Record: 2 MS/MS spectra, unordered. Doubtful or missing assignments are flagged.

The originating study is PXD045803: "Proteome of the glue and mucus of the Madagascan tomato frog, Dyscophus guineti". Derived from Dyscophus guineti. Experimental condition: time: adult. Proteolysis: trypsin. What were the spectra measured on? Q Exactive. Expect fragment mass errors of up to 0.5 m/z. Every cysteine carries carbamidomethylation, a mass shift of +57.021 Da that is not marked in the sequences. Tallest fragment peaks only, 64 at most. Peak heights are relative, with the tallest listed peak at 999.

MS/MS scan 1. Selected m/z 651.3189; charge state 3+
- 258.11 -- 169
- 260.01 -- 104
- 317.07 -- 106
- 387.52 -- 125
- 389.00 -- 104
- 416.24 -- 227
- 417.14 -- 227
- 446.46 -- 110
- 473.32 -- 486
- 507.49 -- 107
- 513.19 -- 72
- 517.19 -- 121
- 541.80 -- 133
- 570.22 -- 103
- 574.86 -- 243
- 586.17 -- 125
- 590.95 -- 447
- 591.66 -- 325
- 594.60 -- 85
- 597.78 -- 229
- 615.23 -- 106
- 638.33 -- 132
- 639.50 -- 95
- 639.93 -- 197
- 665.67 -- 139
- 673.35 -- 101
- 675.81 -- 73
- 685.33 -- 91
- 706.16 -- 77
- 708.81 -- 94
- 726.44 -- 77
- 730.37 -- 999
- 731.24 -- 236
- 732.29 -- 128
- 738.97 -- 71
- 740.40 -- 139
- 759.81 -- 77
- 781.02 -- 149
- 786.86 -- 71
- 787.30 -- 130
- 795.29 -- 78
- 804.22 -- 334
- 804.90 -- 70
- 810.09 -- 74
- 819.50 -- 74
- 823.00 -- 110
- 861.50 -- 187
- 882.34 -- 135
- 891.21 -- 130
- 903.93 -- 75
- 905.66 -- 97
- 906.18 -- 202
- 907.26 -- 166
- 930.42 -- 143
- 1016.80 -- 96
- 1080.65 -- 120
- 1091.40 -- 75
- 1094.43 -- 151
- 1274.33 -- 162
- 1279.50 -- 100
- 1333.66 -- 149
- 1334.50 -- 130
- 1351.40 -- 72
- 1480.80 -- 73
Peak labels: y4 416.24; y5 +G 473.32; y6 +L 586.17; y7 +S 673.35; y8 +G 730.37; y10 +SI 930.42; y17++ 882.34; b3 +GMK 317.07; b8 891.21; b8++ 446.46; b12 1279.50; b14++ +SL 740.40; b16++ +GA 804.22; b10-H2O 1091.40; b15-H2O++ 759.81; b16-H2O++ 795.29; y8 isotope 731.24
Best candidate: GMKPGM[Oxidation]SWMSIGSLGAPTK
P(correct): 55%
Next best: GMKPGMSWM[Oxidation]SIGSLGAPTK, probability 25%; GMKPGMSW[Oxidation]MSIGSLGAPTK, probability 5%; GMKP[Oxidation]GMSWMSIGSLGAPTK, probability 5%
Positional isomers that this scan does not fully resolve.

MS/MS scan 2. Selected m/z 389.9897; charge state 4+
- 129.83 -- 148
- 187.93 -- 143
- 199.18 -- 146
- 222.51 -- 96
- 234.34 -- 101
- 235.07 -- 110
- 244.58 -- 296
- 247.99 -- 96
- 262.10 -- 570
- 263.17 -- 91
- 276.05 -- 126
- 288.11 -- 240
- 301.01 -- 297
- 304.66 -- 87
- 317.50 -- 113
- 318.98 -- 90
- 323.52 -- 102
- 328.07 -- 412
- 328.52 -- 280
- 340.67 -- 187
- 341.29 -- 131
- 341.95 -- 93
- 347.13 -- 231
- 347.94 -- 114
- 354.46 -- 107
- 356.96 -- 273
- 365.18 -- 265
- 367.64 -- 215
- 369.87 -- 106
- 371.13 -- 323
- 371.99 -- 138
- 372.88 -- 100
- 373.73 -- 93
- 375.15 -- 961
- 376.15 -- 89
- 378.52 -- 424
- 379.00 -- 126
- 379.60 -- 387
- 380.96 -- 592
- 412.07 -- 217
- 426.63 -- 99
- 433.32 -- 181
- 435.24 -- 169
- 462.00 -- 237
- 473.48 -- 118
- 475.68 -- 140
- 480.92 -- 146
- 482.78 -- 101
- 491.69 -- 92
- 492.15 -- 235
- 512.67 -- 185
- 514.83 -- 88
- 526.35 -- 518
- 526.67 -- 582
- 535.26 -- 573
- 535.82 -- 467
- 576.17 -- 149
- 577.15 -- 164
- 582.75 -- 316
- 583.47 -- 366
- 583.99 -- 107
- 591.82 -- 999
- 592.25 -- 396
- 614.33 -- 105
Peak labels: y2 +SR 262.10; y3 +I 375.15; b3 +IKV 341.29; b8++ 435.24; b10++ +LS 535.26; b11++ +L 591.82; y3 isotope 376.15
Best candidate: IKVDKTSPLSLISR
P(correct): 50%
Next best: IKVDKTSPLSIISR, probability 50%
Leucine and isoleucine cannot be told apart here.